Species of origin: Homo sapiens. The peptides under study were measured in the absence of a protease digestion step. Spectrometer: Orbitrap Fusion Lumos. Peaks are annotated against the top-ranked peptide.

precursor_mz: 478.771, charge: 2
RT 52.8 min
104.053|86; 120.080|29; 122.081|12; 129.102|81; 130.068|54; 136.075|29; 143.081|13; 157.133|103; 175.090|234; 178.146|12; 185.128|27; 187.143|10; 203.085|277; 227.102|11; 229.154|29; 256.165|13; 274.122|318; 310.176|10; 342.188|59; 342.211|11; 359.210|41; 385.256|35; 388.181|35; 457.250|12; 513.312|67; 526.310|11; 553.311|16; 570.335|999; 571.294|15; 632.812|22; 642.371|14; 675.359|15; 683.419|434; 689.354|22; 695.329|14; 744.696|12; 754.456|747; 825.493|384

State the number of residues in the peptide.
Length: 9 residues.

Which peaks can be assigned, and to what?
104.053 -> imm. M | 143.081 -> int AA | 157.133 -> int AI-CO | 175.090 -> a2 | 185.128 -> int AI | 203.085 -> b2 | 229.154 -> y2 | 256.165 -> int AAI | 274.122 -> b3 | 342.188 -> int GQR | 342.211 -> y6++ | 385.256 -> y3 | 513.312 -> y4 | 553.311 -> y5-NH3 | 570.335 -> y5 | 683.419 -> y6 | 754.456 -> y7 | 825.493 -> y8

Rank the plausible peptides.
MAAIGQRPL 0.99

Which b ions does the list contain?
b2 and b3.